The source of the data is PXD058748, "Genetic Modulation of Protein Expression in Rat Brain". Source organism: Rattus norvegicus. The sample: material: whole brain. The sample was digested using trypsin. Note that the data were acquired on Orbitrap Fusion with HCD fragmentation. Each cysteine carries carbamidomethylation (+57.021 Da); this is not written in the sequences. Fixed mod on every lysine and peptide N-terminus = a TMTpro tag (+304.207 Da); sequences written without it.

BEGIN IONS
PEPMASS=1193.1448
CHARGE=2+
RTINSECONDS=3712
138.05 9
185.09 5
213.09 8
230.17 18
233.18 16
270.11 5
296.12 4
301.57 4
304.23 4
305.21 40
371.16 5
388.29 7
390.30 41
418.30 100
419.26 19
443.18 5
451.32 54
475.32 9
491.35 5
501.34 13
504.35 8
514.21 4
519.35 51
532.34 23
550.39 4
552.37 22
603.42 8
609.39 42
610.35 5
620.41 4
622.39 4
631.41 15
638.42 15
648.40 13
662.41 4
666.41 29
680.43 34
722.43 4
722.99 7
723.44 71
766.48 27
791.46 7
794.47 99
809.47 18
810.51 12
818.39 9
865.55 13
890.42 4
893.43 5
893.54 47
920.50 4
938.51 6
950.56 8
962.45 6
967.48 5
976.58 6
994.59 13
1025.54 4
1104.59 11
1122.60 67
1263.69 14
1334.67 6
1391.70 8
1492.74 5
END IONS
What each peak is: 418.30 b1, 794.47 b5, 723.44 b4, 1122.60 y8, 451.32 y1, 519.35 b2, 893.54 b6, 609.39 y3, 390.30 a1, 305.21 intact tag, 680.43 y4, 666.41 b3, 766.48 a5, 552.37 y2, 809.47 y5, 638.42 a3, 1263.69 b10, 501.34 b2-18, 865.55 a6, 648.40 b3-18, 994.59 b7, 1104.59 y8-18, 1391.70 y11, 213.09 int(PD), 791.46 y5-18, 938.51 y6, 976.58 b7-18, 1334.67 y10, 1492.74 y12, 371.16 int(TGPD), 491.35 a2, 443.18 int(PSEE), 185.09 int(PS), 270.11 int(GPD), 514.21 int(PSEEA), 1025.54 y7, 920.50 y6-18, 662.41 y4-18
Best match: LTFGAVTGPDPSEEAGTK (0.99)
Modified residues: only the fixed ones | Calculated mass: 2384.2721 Da | Precursor error: +1.3 ppm | Matched intensity: 81% | Bonds covered: 16 of 17 | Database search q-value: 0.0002 | From protein: Protein-glutamine gamma-glutamyltransferase 2 (Tgm2, Q9WVJ6) | Location: 57-74 | Taxon: Rattus norvegicus | Measured neutral mass: 2384.275 Da | Residues the ladder does not order: P9-D10